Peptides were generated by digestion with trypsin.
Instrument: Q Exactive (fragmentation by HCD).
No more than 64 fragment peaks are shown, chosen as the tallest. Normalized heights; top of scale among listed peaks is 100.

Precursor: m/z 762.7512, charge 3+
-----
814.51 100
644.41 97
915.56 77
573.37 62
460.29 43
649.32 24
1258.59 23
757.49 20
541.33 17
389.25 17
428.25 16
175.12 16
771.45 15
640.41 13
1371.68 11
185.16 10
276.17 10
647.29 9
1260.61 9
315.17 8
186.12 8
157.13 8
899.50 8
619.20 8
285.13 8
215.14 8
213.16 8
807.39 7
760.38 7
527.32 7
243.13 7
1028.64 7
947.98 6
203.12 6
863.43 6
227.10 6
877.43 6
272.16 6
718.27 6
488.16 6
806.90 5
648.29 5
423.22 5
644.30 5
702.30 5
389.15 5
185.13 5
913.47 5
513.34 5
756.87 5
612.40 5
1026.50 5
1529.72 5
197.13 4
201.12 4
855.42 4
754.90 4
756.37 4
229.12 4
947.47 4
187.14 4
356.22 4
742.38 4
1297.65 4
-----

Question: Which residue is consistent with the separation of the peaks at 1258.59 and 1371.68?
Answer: Gap of 113.09 observed, consistent with residue mass 113.08 for leucine or isoleucine (L/I).

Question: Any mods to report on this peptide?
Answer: No.

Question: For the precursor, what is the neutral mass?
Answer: Applying (m/z − 1.00728) × 3 yields 2285.232 Da.

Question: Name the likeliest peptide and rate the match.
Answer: GKEIIVMGAEDDLTGLAIALTR, probability 99%

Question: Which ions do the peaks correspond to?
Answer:
* 157.13 = internal-LA-CO
* 175.12 = y1
* 185.13 = internal-LA
* 185.16 = internal-IV-CO
* 186.12 = b2
* 187.14 = internal-LT-CO
* 197.13 = internal-LT-H2O
* 201.12 = internal-DL-CO
* 213.16 = internal-IV
* 215.14 = internal-LT
* 229.12 = internal-DL
* 243.13 = internal-EI
* 272.16 = internal-LTG
* 276.17 = y2
* 315.17 = b3
* 356.22 = internal-EII
* 389.15 = internal-MGAE
* 389.25 = y3
* 428.25 = b4
* 460.29 = y4
* 513.34 = a5
* 541.33 = b5
* 573.37 = y5
* 640.41 = b6
* 644.41 = y6
* 756.37 = b15-H2O++
* 756.87 = b15-NH3++
* 757.49 = y7
* 771.45 = b7
* 814.51 = y8
* 899.50 = b9
* 915.56 = y9
* 1028.64 = y10
* 1258.59 = b12
* 1371.68 = b13